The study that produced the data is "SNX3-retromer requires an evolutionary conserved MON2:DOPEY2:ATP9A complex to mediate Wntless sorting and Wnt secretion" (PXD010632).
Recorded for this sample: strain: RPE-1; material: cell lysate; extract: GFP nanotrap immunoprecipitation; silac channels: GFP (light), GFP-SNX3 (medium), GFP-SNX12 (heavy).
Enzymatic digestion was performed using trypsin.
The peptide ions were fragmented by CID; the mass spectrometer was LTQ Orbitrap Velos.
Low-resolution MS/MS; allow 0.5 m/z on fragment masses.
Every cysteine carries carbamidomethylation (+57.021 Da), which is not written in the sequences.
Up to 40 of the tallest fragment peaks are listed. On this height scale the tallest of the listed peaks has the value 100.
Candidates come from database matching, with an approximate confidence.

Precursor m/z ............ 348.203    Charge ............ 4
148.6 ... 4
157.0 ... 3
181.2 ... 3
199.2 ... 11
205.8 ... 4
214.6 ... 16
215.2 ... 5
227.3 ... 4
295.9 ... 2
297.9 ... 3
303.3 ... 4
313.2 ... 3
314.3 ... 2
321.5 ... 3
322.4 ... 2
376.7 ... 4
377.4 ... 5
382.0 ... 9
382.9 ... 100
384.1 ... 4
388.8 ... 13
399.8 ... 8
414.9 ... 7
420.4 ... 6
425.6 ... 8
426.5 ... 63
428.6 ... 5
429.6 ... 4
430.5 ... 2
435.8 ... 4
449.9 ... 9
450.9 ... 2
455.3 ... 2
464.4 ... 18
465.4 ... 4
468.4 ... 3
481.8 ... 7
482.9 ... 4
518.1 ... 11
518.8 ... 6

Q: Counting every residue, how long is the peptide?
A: Length: 12 residues.

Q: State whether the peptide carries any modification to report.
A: Yes - a SILAC label on K11 and a heavy SILAC label on R12.

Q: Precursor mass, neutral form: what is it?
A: It is 1388.783 Da, since (m/z − 1.00728) × 4 gives that value.

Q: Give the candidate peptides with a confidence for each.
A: LLQHGINADDK(+4)R(+6) (confidence 0.99)

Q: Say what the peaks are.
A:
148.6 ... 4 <n/a>
157.0 ... 3 <n/a>
181.2 ... 3 <y1>
199.2 ... 11 <a2>
205.8 ... 4 <n/a>
214.6 ... 16 <y3++>
215.2 ... 5 <n/a>
227.3 ... 4 <b2>
295.9 ... 2 <n/a>
297.9 ... 3 <n/a>
303.3 ... 4 <n/a>
313.2 ... 3 <y2>
314.3 ... 2 <n/a>
321.5 ... 3 <n/a>
322.4 ... 2 <n/a>
376.7 ... 4 <n/a>
377.4 ... 5 <n/a>
382.0 ... 9 <n/a>
382.9 ... 100 <n/a>
384.1 ... 4 <n/a>
388.8 ... 13 <b7++ or y10+++>
399.8 ... 8 <n/a>
414.9 ... 7 <n/a>
420.4 ... 6 <n/a>
425.6 ... 8 <n/a>
426.5 ... 63 <y11+++>
428.6 ... 5 <n/a>
429.6 ... 4 <n/a>
430.5 ... 2 <n/a>
435.8 ... 4 <n/a>
449.9 ... 9 <y8++>
450.9 ... 2 <n/a>
455.3 ... 2 <n/a>
464.4 ... 18 <a4>
465.4 ... 4 <n/a>
468.4 ... 3 <n/a>
481.8 ... 7 <n/a>
482.9 ... 4 <n/a>
518.1 ... 11 <y9++>
518.8 ... 6 <n/a>

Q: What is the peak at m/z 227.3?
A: Assignment for m/z 227.3: b2, i.e. the first 2 residues (LL), charge 1+.

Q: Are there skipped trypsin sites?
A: Missed sites: 0.

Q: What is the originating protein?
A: Importin-9 (IPO9, Q96P70), residues 866 to 877.